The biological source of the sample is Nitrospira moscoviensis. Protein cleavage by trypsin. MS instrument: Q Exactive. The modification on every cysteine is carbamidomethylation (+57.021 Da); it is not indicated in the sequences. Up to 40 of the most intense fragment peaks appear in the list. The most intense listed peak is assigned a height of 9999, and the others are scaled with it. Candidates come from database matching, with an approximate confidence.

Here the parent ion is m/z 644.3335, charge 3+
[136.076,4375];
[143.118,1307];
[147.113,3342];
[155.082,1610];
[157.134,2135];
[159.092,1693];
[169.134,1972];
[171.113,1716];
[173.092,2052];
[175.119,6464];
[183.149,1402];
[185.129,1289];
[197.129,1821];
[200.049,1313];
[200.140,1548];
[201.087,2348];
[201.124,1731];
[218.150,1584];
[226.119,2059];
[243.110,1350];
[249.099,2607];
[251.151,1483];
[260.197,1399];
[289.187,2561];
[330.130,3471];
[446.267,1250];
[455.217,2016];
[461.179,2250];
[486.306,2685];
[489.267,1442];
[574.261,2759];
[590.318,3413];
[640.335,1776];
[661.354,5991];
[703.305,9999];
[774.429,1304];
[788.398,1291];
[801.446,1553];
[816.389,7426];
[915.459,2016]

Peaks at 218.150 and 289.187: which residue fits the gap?
The observed gap, 71.037, agrees with the residue mass of alanine (A), 71.037.

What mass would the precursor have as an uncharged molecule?
The value is 1929.979 Da, the product of (m/z − 1.00728) and 3.

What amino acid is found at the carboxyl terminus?
Lysine, symbol K.

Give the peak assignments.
{"147.11": "y1 +K", "218.15": "y2 +A", "289.19": "y3 +A", "489.27": "y5 +AE", "590.32": "y6 +T", "661.35": "y7 +A", "774.43": "y8 +I", "249.10": "b2 +(-17.03)-QH", "461.18": "b4 +PD", "574.26": "b5 +L", "703.31": "b6 +E", "816.39": "b7 +L", "915.46": "b8 +V", "200.14": "y2-H2O", "201.12": "y2-NH3", "788.40": "a7", "143.12": "internal-VA-CO", "155.08": "internal-AT-H2O", "157.13": "internal-IA-CO", "171.11": "internal-VA", "173.09": "internal-AT", "185.13": "internal-IA", "201.09": "internal-AE", "243.11": "internal-AGN", "455.22": "internal-PDLE"}

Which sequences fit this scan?
(-17.03)-QHPDLELVAGNIATAEAAK
Certainty: 99%
Runners-up: none close

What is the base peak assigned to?
The ion b6 gives the peak at m/z 703.305; it corresponds to the first 6 residues (QHPDLE), charge 1+.

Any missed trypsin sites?
No site was missed.